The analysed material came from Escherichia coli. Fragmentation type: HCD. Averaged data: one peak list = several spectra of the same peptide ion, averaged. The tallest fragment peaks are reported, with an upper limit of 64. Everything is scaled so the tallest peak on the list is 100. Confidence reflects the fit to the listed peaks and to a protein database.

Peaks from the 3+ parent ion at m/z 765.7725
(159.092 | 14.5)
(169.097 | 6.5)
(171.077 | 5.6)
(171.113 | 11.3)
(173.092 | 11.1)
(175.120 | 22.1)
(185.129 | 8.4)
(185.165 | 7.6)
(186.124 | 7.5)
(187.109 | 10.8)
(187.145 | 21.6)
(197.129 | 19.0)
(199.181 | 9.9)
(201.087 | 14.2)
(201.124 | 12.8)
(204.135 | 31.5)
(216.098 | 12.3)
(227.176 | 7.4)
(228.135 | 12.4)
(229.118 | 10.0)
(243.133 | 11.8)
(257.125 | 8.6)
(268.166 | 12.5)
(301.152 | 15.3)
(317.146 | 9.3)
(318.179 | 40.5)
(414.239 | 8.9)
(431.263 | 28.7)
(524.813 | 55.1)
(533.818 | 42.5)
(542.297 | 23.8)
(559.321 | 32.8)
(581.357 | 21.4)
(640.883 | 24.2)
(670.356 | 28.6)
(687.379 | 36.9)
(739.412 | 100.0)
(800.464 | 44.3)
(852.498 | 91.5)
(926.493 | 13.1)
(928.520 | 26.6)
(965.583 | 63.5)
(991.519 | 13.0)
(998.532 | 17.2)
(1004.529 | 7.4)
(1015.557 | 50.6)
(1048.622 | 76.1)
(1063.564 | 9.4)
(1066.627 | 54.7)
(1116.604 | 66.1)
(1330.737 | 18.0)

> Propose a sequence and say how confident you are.
  RPAVLSDLLTITSQLQQLNGK: 0.99

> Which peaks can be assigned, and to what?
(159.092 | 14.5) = unknown
(169.097 | 6.5) = int PA
(171.077 | 5.6) = unknown
(171.113 | 11.3) = int AV
(173.092 | 11.1) = unknown
(175.120 | 22.1) = unknown
(185.129 | 8.4) = unknown
(185.165 | 7.6) = unknown
(186.124 | 7.5) = y2-H2O+
(187.109 | 10.8) = y2-NH3+
(187.145 | 21.6) = unknown
(197.129 | 19.0) = unknown
(199.181 | 9.9) = int LL-CO
(201.087 | 14.2) = unknown
(201.124 | 12.8) = int LS
(204.135 | 31.5) = y2+
(216.098 | 12.3) = int SQ
(227.176 | 7.4) = int LL
(228.135 | 12.4) = int LN
(229.118 | 10.0) = int DL
(243.133 | 11.8) = unknown
(257.125 | 8.6) = int QQ
(268.166 | 12.5) = int PAV
(301.152 | 15.3) = y3-NH3+
(317.146 | 9.3) = int TSQ
(318.179 | 40.5) = y3+
(414.239 | 8.9) = y4-NH3+
(431.263 | 28.7) = y4+
(524.813 | 55.1) = b10-H2O++
(533.818 | 42.5) = b10++
(542.297 | 23.8) = y5-NH3+
(559.321 | 32.8) = y5+
(581.357 | 21.4) = b11-H2O++
(640.883 | 24.2) = b12++
(670.356 | 28.6) = y6-NH3+
(687.379 | 36.9) = y6+
(739.412 | 100.0) = b7+
(800.464 | 44.3) = y7+
(852.498 | 91.5) = b8+
(926.493 | 13.1) = unknown
(928.520 | 26.6) = y8+
(965.583 | 63.5) = b9+
(991.519 | 13.0) = unknown
(998.532 | 17.2) = y9-NH3+
(1004.529 | 7.4) = unknown
(1015.557 | 50.6) = y9+
(1048.622 | 76.1) = b10-H2O+
(1063.564 | 9.4) = unknown
(1066.627 | 54.7) = b10+
(1116.604 | 66.1) = y10+
(1330.737 | 18.0) = y12+

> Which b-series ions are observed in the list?
b7, b8, b9, b10 and b12.

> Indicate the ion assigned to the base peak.
Identity of m/z 739.412: b7+ - the first 7 residues (RPAVLSD), charge 1+.